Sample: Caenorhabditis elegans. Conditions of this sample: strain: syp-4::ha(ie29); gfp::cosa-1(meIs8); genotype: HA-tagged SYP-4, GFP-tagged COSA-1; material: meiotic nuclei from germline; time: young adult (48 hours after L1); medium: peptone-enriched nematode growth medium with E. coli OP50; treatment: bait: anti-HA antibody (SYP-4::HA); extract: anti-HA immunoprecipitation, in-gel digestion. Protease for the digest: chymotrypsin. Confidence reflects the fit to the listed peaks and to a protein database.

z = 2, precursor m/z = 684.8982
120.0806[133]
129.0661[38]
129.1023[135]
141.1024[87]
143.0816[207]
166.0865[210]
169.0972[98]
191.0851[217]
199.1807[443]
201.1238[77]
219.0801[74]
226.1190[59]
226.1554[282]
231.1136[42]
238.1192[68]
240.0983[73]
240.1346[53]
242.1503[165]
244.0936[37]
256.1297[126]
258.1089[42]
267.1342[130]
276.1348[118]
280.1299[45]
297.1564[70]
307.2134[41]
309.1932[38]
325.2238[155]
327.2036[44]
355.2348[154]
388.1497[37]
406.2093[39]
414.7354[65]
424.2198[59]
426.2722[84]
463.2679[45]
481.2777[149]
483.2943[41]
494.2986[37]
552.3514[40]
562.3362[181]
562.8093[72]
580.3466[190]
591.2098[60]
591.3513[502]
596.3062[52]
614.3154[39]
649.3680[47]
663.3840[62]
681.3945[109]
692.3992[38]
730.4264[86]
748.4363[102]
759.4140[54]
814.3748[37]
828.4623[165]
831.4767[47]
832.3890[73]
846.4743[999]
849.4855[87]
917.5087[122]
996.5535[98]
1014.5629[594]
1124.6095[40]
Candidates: {"ILQPAPGTPKVTF": 0.99}
Mods: none | Theoretical neutral mass: 1367.7813 Da | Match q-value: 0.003 | Protein match: Nuclear Pore complex Protein (npp-9, Q86G90) | Protein's organism: Caenorhabditis elegans
Annotated peaks: 846.4743 (y8) | 1014.5629 (y10) | 591.3513 (y5) | 199.1807 (a2) | 226.1554 (internal PK) | 166.0865 (y1) | 580.3466 (internal PGTPKV) | 828.4623 (y8-H2O) | 242.1503 (internal LQ) | 325.2238 (internal PKV) | 355.2348 (b3) | 481.2777 (internal PGTPK) | 120.0806 (F immonium) | 267.1342 (y2) | 256.1297 (internal PGT) | 917.5087 (y9) | 996.5535 (y10-H2O) | 169.0972 (internal PA) | 141.1024 (internal PA-CO) | 426.2722 (internal TPKV) | 201.1238 (internal VT) | 562.8093 (y11-H2O 2+) | 297.1564 (internal QPA) | 238.1192 (internal PGT-H2O) | 414.7354 (y8-H2O 2+) | 424.2198 (internal PAPGT) | 226.1190 (internal QP) | 327.2036 (internal TPK) | 1124.6095 (y11-H2O) | 692.3992 (y6) | 309.1932 (internal TPK-H2O) | 494.2986 (y4)